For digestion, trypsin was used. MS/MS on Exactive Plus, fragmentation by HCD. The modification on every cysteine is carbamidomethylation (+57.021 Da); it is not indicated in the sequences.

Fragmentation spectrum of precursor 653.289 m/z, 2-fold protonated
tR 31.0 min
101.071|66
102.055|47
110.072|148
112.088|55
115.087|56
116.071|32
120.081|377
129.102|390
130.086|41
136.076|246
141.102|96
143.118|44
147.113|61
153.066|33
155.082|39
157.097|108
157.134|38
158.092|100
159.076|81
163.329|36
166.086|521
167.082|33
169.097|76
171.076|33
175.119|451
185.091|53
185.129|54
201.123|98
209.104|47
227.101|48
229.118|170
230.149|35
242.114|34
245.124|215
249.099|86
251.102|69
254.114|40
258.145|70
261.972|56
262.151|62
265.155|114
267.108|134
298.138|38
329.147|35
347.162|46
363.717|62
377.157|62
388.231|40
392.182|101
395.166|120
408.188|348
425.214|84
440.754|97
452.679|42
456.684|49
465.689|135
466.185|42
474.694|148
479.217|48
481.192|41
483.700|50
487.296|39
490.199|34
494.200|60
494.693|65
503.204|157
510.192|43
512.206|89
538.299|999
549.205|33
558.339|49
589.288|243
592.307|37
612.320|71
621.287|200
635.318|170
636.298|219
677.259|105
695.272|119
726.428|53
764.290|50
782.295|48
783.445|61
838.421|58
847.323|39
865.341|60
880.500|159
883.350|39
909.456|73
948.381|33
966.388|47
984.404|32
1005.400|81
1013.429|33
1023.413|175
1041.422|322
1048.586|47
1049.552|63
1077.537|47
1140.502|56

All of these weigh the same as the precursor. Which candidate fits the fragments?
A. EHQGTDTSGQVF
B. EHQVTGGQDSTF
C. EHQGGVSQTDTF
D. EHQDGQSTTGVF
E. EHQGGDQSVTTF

D, sequence EHQDGQSTTGVF.

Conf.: almost certain, 99%
Identified fragments:
  166.086 y1
  265.155 y2
  267.108 b2
  395.166 b3
  510.192 b4
  695.272 b6
  782.295 b7
  883.350 b8
  984.404 b9
  1041.422 b10
  1140.502 b11
  249.099 b2-H2O
  377.157 b3-H2O
  549.205 b5-H2O
  677.259 b6-H2O
  764.290 b7-H2O
  865.341 b8-H2O
  966.388 b9-H2O
  483.700 b9-H2O(2+)
  1023.413 b10-H2O
  512.206 b10-H2O(2+)
  102.055 a1
  1013.429 a10
  258.145 int(TGV)
  101.071 Q immonium
  110.072 H immonium
  120.081 F immonium
Further peaks fit a co-eluting peptide: ARQQQPEAPAPGPAAVVGGR, 3+, precursor 653.02. Ions: y1 175.119, y4 388.231, y5 487.296, y6 558.339, b5 612.320, y8 726.428, y9 783.445, b7 838.421, y10 880.500, b8 909.456, y12 1048.586, b10 1077.537